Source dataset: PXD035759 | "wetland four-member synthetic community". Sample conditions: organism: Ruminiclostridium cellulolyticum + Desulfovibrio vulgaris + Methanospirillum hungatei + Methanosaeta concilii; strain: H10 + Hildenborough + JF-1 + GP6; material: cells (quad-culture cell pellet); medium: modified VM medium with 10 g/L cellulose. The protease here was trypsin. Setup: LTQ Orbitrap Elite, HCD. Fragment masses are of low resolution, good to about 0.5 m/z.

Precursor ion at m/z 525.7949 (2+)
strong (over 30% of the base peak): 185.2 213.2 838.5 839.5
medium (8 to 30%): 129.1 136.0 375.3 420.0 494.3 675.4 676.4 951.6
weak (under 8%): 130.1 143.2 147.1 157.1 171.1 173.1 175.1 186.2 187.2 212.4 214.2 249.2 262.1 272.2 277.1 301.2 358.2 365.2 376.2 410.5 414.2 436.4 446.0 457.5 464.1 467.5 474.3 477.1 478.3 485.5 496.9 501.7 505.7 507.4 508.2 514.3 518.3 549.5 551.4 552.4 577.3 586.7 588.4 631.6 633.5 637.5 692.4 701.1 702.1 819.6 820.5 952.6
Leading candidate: VLYSNVLDK (near certain)
Modified residues: none | Mass error: -0.4 ppm | Bonds covered: 8 of 8 | Source protein: Uncharacterized protein (Ccel_0822, B8I8G7) | Position in protein: 135-143 | Species: Ruminiclostridium cellulolyticum | Measured neutral mass: 1049.575 Da | Peptide ends: one end was not made by the enzyme
Explained peaks: 129.1: y1-H2O; 136.0: imm Y; 147.1: y1; 185.2: a2; 213.2: b2; 262.1: y2; 375.3: y3; 420.0: y7(2+); 474.3: y4; 577.3: b5; 588.4: y5; 675.4: y6; 838.5: y7; 839.5: y7+i; 951.6: y8; 952.6: y8+i